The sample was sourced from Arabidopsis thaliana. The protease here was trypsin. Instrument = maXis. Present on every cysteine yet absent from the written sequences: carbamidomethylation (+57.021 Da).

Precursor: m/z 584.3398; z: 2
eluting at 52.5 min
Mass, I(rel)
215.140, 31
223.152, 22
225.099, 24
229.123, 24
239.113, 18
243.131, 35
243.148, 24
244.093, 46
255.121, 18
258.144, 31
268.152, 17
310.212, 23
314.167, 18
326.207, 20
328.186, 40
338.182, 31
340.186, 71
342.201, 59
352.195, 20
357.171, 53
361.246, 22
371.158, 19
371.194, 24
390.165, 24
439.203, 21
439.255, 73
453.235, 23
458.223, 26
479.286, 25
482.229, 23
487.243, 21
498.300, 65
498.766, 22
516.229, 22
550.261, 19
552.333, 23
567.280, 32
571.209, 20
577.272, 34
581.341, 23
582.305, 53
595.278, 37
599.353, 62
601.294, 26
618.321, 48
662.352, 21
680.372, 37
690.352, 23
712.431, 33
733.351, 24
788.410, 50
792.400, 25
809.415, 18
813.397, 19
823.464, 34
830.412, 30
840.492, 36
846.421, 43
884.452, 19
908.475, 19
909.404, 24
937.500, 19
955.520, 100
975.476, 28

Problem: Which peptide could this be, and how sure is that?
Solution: LVDQLTHLTK
Est. probability: 0.99

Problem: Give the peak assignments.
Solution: b3+ = 328.186; internal LTH = 352.195; y3+ = 361.246; internal DQLT = 458.223; y4+ = 498.300; y5-H2O+ = 581.341; y5+ = 599.353; y6+ = 712.431; y7-NH3+ = 823.464; y7+ = 840.492; y8-H2O+ = 937.500; y8+ = 955.520